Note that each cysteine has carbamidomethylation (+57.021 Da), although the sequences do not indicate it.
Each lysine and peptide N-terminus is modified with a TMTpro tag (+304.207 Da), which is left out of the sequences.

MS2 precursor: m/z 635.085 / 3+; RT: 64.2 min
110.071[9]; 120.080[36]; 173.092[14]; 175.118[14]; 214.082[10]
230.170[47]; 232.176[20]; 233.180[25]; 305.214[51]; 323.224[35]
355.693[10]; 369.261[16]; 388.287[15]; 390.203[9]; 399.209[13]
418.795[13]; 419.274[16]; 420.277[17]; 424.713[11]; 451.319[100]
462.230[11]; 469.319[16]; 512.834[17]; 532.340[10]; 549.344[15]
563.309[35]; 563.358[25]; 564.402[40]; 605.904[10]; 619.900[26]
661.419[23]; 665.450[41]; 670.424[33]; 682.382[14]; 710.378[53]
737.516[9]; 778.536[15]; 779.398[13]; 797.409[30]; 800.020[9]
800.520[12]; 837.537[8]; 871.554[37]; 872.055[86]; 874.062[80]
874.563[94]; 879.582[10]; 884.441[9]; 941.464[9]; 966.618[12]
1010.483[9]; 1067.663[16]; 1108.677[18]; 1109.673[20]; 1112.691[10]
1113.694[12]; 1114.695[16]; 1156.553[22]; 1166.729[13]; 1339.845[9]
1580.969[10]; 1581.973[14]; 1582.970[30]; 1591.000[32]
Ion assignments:
mz,ion
451.319,y1 +K
564.402,y2 +I
665.450,y3 +T
778.536,y4 +L
879.582,y5 +T
966.618,y6 +S
1067.663,y7 +T
1166.729,y8 +V
737.516,b1 +K
369.261,b1++
418.795,b2++ +V
469.319,b3++ +T
512.834,b4++ +S
563.358,b5++ +T
619.900,b6++ +L
1339.845,b7 +T
670.424,b7++
1108.677,b5-NH3
661.419,b7-H2O++
305.214,cleaved tag
1109.673,b5-NH3 13C
Best candidate: KVTSTLTIK [secure, 99%]
Elemental formula: C68[13C]21H158N14[15N]6O23
Calculated monoisotopic mass: 1902.2335 Da
Explained intensity: 35%
Order not shown by the fragments: none

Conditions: The sample is from Homo sapiens. Enzyme used for proteolysis: trypsin. Fragmentation was carried out by HCD, with Orbitrap Exploris 480 as the instrument.